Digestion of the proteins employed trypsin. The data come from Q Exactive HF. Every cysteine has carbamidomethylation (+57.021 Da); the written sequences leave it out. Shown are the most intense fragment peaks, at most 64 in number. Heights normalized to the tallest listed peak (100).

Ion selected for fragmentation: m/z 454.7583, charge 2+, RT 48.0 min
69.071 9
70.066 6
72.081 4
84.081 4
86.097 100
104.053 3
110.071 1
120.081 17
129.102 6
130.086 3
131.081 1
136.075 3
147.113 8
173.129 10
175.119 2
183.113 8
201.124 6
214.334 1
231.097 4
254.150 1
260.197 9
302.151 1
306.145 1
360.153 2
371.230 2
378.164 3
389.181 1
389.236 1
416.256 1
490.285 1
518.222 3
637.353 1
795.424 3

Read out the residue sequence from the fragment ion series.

Since the precursor at m/z 454.7583 has charge 2+, its neutral mass is 907.502 Da.

y ladder (C-terminus first), start = water + proton (19.018):
y1 147.113: +128.095 = K
y2 260.197: +113.084 = L/I
y3 389.236: +129.039 = E
y4 490.285: +101.049 = T
y5 637.353: +147.068 = F
y7 795.424: +158.071 = possibly A + S, or G + T
Going from the last y ion to the whole peptide (MH+): 113.09 = L/I

The steps fix L<158.071>FTELK, where a mass stands for residues that they leave open. Each L may be isoleucine.

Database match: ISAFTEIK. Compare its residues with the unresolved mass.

158.071: SA, 158.069 by calculation
The peptide's calculated mass is 907.501 Da.

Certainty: 0.99
Peak labels:
147.11  y1
260.20  y2
389.24  y3
490.29  y4
637.35  y5
795.42  y7
201.12  b2
129.10  y1-18
130.09  y1-17
371.23  y3-18
183.11  b2-18
254.15  b3-18
173.13  a2
231.10  TE internal
306.15  SAF internal
360.15  FTE-18 internal
378.16  FTE internal
84.08  immonium K-17
86.10  immonium L/I
120.08  immonium F